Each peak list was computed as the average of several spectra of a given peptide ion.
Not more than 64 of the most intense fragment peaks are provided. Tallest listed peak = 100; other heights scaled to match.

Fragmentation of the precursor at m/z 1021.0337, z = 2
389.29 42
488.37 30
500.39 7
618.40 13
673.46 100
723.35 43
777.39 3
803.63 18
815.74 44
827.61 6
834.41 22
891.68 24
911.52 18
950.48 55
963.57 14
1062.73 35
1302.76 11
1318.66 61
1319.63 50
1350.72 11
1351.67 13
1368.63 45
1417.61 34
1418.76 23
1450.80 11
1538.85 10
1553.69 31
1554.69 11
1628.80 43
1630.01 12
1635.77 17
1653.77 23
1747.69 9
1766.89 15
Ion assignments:
- 389.29: y3
- 488.37: y4
- 673.46: y6
- 723.35: b7
- 777.39: b14(2+)
- 834.41: b8-NH3
- 963.57: y17(2+)
- 1062.73: y9
- 1318.66: y11
- 1319.63: y11 M+1
- 1350.72: b12-H2O
- 1351.67: b12-NH3
- 1368.63: b12
- 1417.61: y12
- 1418.76: y12 M+1
- 1553.69: b14
- 1554.69: b14 M+1
- 1635.77: b15-NH3
- 1747.69: b16-H2O
Peptide candidates:
1) DSPNPIVQQLFEGQVIEK: 0.90
Modified residues: none
Molecular formula: C91H145N23O30
Monoisotopic mass: 2040.0528 Da
Intensity explained: 66%
Bonds covered: 7 of 17
Taxon: Plasmodium falciparum

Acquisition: The sample is from Plasmodium falciparum. Spectra were acquired by CID fragmentation. Fragment m/z values are accurate only to about 0.5.